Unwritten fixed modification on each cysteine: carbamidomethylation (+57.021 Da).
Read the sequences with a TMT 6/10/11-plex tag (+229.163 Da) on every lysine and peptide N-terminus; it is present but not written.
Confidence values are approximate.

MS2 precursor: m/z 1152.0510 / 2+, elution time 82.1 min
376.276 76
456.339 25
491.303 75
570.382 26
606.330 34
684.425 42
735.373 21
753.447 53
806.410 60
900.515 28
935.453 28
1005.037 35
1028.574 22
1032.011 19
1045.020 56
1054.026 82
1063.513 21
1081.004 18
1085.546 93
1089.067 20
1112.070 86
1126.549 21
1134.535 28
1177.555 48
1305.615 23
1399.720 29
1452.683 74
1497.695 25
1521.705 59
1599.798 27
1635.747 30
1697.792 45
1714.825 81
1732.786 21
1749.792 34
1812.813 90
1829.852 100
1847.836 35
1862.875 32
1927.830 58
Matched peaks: 376.276: y1 +K, 491.303: y2 +D, 606.330: y3 +D, 735.373: y4 +E, 806.410: y5 +A, 935.453: y6 +E, 1063.513: y7 +Q, 1177.555: y8 +N, 1305.615: y9 +Q, 1452.683: y10 +F, 456.339: b2 +II, 570.382: b3 +N, 684.425: b4 +N, 1126.549: b7 +S[Phospho]FQ, 1497.695: b10 +NQE, 1812.813: b13 +AED, 1927.830: b14 +D, 1521.705: y11-H3PO4, 1635.747: y12-H3PO4, 1749.792: y13-H3PO4, 1862.875: y14-H3PO4, 753.447: b5-H3PO4, 900.515: b6-H3PO4, 1028.574: b7-H3PO4, 1399.720: b10-H3PO4, 1599.798: b12-H3PO4, 1714.825: b13-H3PO4, 1829.852: b14-H3PO4
Best match: IINNS[Phospho]FQNQEAEDDK 0.99
Formula: C89[13C]8H154N23[15N]2O37P
Error: -0.4 ppm
Matched intensity: 70%
Backbone bonds with an ion: 13 of 14
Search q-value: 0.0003
Protein: C2 domain-containing protein (PF3D7_0208100.1, O96168)
Observed mass: 2302.087 Da

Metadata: The sample material stems from Plasmodium falciparum 3D7. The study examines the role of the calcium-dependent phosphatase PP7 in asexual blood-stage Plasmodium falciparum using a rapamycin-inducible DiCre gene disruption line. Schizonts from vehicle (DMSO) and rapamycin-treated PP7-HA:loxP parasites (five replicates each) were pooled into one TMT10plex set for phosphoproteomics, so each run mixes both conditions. Recorded for this sample: strain: 3D7 DiCre PP7-HA:loxP; material: schizonts (saponin-lysed parasite pellet); medium: RPMI 1640 with Albumax II in human erythrocytes; extract: SMOAC phosphopeptide enrichment, basic reversed-phase fractionation; tmt channels: vehicle (DMSO) vs rapamycin-induced PP7 disruption, 5 each; fraction: fraction 4. Protein cleavage by trypsin. The instrument was Orbitrap Eclipse, and the fragmentation method was CID.